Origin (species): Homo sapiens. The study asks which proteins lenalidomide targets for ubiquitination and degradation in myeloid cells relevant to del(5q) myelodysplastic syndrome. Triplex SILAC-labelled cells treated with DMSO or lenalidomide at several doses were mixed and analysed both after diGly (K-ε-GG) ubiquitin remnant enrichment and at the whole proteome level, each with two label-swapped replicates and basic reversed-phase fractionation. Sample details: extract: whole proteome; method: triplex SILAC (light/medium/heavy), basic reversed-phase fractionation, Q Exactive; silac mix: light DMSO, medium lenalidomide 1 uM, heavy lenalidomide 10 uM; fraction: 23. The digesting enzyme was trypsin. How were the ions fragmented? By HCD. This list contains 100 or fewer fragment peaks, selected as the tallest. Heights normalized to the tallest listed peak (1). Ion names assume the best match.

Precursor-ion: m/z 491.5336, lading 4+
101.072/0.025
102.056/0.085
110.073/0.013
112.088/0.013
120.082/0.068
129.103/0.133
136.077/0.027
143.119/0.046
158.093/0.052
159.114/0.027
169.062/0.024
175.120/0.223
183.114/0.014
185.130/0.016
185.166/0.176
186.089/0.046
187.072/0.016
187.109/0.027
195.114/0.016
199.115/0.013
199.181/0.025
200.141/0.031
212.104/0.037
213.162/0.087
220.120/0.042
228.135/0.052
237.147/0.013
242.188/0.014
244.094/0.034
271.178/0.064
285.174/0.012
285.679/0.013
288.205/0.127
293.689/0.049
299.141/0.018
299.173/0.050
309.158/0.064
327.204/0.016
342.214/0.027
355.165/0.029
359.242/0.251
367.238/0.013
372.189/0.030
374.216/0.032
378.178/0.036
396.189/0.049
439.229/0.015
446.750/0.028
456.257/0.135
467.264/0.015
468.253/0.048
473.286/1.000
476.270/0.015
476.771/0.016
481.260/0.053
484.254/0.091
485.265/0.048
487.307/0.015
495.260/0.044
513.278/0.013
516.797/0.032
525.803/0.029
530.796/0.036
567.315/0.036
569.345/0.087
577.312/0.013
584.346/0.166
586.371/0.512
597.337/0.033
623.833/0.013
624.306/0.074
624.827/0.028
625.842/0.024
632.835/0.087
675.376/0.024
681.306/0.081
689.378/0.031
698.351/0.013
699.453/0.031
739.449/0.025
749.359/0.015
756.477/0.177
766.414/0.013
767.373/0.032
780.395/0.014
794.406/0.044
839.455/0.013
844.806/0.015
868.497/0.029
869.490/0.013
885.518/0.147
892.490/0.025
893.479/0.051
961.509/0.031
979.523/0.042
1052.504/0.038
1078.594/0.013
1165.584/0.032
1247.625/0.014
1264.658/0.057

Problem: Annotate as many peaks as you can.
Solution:
101.072 imm Q
102.056 imm E
112.088 imm R-NH3
158.093 y1-NH3
159.114 internal SV-CO
169.062 internal EG-H2O
175.120 y1
185.130 internal AL
185.166 a2
186.089 internal NA
187.072 internal EG
187.109 internal SV
195.114 internal PP
200.141 internal LN-CO
212.104 internal PN
213.162 b2
228.135 internal LN
237.147 y4++
242.188 internal LK
244.094 internal DQ
271.178 y2-NH3
285.174 y5-NH3++
288.205 y2
293.689 y5++
299.173 internal LNA
309.158 internal PPN
342.214 y3-NH3
359.242 y3
372.189 internal KDQ
396.189 internal PPNS
446.750 b8++
456.257 y4-NH3
473.286 y4
481.260 b9-H2O++
495.260 internal PPNSV
530.796 b10-H2O++
567.315 b5-NH3
569.345 y5-NH3
584.346 b5
586.371 y5
623.833 b12-H2O++
624.306 internal PPNSVE
632.835 b12++
689.378 b13++
699.453 y6
739.449 y7-NH3
756.477 y7
868.497 y8-NH3
885.518 y8
892.490 b8
961.509 b9-H2O
979.523 b9
1078.594 b10
1247.625 b12-NH3
1264.658 b12

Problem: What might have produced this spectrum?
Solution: VLKDQPPNSVEGLLNALR (99%)

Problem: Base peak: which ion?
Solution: The peak at m/z 473.286 is assigned to y4, which represents the last 4 residues (NALR), charge 1+.